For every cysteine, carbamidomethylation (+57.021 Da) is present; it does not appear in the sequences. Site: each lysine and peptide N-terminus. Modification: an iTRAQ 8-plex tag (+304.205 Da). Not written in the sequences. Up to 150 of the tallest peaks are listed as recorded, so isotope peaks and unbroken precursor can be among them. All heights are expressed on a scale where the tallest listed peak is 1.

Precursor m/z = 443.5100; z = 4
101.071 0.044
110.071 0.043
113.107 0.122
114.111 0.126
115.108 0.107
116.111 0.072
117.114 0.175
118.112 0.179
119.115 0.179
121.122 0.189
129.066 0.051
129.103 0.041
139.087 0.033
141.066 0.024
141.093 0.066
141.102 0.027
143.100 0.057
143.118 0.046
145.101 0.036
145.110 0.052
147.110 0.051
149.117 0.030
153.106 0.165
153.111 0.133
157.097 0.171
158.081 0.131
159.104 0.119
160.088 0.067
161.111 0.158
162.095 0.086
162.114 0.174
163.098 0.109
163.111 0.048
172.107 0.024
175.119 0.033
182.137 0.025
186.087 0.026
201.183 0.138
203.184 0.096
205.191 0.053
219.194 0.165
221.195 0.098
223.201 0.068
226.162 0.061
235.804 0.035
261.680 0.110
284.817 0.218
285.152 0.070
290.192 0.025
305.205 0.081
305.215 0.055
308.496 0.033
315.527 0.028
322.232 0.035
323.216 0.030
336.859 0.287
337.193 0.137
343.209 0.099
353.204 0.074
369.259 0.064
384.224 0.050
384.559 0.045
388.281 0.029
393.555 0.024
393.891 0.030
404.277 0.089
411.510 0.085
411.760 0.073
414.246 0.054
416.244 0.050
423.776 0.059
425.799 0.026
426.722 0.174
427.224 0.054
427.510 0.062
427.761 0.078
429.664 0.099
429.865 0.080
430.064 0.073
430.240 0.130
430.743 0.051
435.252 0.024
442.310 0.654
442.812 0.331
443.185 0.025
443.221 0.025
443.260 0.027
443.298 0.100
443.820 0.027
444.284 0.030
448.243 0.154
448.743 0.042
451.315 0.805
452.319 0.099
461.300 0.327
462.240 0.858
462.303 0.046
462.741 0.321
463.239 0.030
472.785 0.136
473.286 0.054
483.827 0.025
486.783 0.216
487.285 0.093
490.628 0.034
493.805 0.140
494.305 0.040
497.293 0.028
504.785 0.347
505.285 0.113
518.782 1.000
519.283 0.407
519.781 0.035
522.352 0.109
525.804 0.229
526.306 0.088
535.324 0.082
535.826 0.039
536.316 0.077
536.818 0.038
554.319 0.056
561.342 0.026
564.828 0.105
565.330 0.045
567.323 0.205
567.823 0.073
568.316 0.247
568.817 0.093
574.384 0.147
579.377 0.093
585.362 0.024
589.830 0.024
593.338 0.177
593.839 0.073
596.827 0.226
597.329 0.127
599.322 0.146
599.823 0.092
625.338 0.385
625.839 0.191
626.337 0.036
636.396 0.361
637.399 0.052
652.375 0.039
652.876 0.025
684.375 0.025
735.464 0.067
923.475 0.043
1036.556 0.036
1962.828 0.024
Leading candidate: RPM[+15.9949]M[+15.9949]AIVGGAK, 90%; alternatively RP[+15.9949]MM[+15.9949]AIVGGAK, 10%
The fragments leave the site open.
Formula: C62[13C]14H135N21[15N]2O20S2; Intensity explained: 46%; Backbone bonds with an ion: 8 of 10; Observed mass: 1770.011 Da; Order not fixed by the main ion series: R1-M3
Explained peaks (best match): internal GA-CO at 101.071, tag reporter at 113.107, tag reporter at 114.111, tag reporter at 115.108, tag reporter at 116.111, tag reporter at 117.114, tag reporter at 118.112, tag reporter at 119.115, tag reporter at 121.122, internal GA at 129.066, internal VG-CO at 129.103, internal VG at 157.097, internal GGA at 186.087, y1(2+) at 226.162, y2(2+) at 261.680, internal VGGA at 285.152, y3(2+) at 290.192, whole tag at 305.215, b3(2+) at 353.204, b4(2+) at 426.722, b4(2+) M+1 at 427.224, p-CH4SO(4+) at 427.510, p-CH4SO(4+) M+1 at 427.761, y1 at 451.315, y1 M+1 at 452.319, b5(2+) at 462.240, b5(2+) M+1 at 462.741, b5(2+) M+2 at 463.239, b6(2+) at 518.782, b6(2+) M+1 at 519.283, b6(2+) M+2 at 519.781, y2 at 522.352, b7(2+) at 568.316, b7(2+) M+1 at 568.817, y3 at 579.377, b8(2+) at 596.827, b8(2+) M+1 at 597.329, b9(2+) at 625.338, b9(2+) M+1 at 625.839, b9(2+) M+2 at 626.337, y4 at 636.396, y4 M+1 at 637.399, y5 at 735.464, b5 at 923.475, b6 at 1036.556

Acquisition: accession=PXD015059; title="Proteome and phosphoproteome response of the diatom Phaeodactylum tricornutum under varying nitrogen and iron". The material is from Phaeodactylum tricornutum. Sample conditions: material: cells; fraction: fraction 1. The mass spectrometer used for acquisition was LTQ Orbitrap Velos.